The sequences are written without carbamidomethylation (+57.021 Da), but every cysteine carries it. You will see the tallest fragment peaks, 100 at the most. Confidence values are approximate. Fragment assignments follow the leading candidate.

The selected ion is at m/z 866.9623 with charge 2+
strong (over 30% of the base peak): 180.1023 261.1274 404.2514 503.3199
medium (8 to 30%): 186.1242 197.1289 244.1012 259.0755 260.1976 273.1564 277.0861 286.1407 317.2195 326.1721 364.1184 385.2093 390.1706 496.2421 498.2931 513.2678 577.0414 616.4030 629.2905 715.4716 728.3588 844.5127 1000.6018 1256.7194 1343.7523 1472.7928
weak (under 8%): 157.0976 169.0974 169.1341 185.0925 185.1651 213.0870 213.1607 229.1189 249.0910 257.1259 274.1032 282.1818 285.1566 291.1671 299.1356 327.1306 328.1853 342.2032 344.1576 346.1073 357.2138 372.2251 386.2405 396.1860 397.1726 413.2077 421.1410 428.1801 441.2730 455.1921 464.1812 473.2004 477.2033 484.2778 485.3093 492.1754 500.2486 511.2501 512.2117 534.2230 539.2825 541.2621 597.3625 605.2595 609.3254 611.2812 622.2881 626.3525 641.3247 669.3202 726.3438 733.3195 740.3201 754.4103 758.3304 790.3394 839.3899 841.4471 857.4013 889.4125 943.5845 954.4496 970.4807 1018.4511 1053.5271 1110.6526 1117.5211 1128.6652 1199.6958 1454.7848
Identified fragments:
- y4, 404.2514
- b2, 261.1274
- y5, 503.3199
- y6, 616.4030
- y10, 1000.6018
- internal-SGK, 273.1564
- y2, 260.1976
- y3, 317.2195
- internal-GVEV, 385.2093
- y8, 844.5127
- b3, 390.1706
- b2-CH4SO, 197.1289
- y15, 1472.7928
- internal-M[+15.9949]ES, 364.1184
- y7, 715.4716
- y14, 1343.7523
- y13, 1256.7194
- internal-GVE, 286.1407
- b3-CH4SO, 326.1721
- y11, 1128.6652
- internal-VSGK, 372.2251
- y5-H2O, 485.3093
- internal-EVI, 342.2032
- internal-M[+15.9949]ES-H2O, 346.1073
- b10-CH4SO, 954.4496
- b6-CH4SO, 541.2621
- b7, 733.3195
- b10, 1018.4511
- internal-VEVI, 441.2730
- internal-ESG, 274.1032
- y15-H2O, 1454.7848
- y11-H2O, 1110.6526
- y4-H2O, 386.2405
- b11, 1117.5211
- b8, 790.3394
- y12, 1199.6958
- internal-IVSG, 357.2138
- internal-SGAQ, 344.1576
- b11-CH4SO, 1053.5271
- b4, 477.2033
- y9, 943.5845
- b6, 605.2595
- internal-QGV, 285.1566
- internal-M[+15.9949]ESG, 421.1410
- b9, 889.4125
- b5, 534.2230
- internal-VEV, 328.1853
- b7-CH4SO, 669.3202
- b8-CH4SO, 726.3438
- internal-GAQ, 257.1259
Proposed sequence: IM[+15.9949]ESGAQGVEVIVSGKL
ID confidence: 0.99
PTMs: oxidation on M2; Molecular formula: C74H129N19O26S; Precursor error: +1.4 ppm; Share of listed intensity explained: 54%; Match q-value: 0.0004; Taxon: Caenorhabditis elegans; Neutral mass: 1731.910 Da

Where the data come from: Sample origin: Caenorhabditis elegans. Digestion protease: chymotrypsin.